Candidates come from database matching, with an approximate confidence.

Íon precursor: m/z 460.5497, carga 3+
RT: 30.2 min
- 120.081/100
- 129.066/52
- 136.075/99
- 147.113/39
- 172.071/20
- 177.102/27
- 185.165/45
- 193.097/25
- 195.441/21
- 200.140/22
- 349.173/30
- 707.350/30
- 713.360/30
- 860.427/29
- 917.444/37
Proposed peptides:
#1 GANGYGFNLHSDK	confident, 99%
Modifications: none
Formula: C60H86N18O20
Precursor mass error: +0.5 ppm
Explained intensity: 72%
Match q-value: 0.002
Fragment ions:
m/z 147.113: y1
m/z 349.173: y3
m/z 713.360: y6
m/z 860.427: y7
m/z 917.444: y8
m/z 129.066: b2
m/z 172.071: int. NG
m/z 120.081: imm. F
m/z 136.075: imm. Y

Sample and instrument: The sample was taken from Canis lupus familiaris. The sample: strain: MDCK; material: small extracellular vesicles (100,000 g pellet) from conditioned medium; medium: culture medium without fetal bovine serum. Enzyme used for proteolysis: trypsin. Mass spectrometer used: Q Exactive.